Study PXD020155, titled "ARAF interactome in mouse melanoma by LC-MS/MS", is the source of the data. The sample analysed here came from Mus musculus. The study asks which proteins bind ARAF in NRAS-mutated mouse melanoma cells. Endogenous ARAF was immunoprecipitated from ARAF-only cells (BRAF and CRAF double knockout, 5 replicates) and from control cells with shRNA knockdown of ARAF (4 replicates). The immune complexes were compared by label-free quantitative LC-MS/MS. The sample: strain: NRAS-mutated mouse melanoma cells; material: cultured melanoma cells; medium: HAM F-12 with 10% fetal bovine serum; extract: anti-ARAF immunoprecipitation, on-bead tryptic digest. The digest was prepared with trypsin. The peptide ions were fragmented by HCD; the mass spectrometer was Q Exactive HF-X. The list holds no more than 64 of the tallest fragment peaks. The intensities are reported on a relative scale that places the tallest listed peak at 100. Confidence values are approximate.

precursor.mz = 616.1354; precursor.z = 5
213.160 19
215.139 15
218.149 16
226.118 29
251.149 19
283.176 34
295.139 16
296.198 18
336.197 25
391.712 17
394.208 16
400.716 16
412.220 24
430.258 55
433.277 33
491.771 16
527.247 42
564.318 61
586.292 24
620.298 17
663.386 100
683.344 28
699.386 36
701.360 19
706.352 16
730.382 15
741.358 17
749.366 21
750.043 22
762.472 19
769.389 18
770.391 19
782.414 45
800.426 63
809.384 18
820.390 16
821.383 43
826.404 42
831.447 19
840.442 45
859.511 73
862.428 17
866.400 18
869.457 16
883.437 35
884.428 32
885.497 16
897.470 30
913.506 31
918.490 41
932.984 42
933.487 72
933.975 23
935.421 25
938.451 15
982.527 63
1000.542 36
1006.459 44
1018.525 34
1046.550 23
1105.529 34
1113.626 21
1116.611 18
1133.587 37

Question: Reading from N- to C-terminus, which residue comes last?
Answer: Lysine, written K.

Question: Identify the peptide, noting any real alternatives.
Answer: VTDRNITLSLVANPSHLEAADPVVMGKTK
ID confidence: 0.99

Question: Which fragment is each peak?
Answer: 213.160 is int. LV, 215.139 is int. IT, 251.149 is int. HL, 296.198 is int. PVV, 391.712 is b7-H2O++, 400.716 is b7++, 430.258 is y8++, 433.277 is y4, 491.771 is b9-H2O++, 564.318 is y5, 586.292 is b5, 663.386 is y6, 699.386 is b6, 782.414 is b7-H2O, 800.426 is b7, 831.447 is y16-H2O++, 840.442 is y16++, 859.511 is y8, 897.470 is y17++, 913.506 is b8, 932.984 is y18++, 933.487 is y18++ isotope, 982.527 is y19++, 1000.542 is b9, 1113.626 is b10, 1116.611 is y11

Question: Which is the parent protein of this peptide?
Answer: 2-oxoglutarate dehydrogenase complex component E1 (Ogdh, Q60597), residues 361 to 389.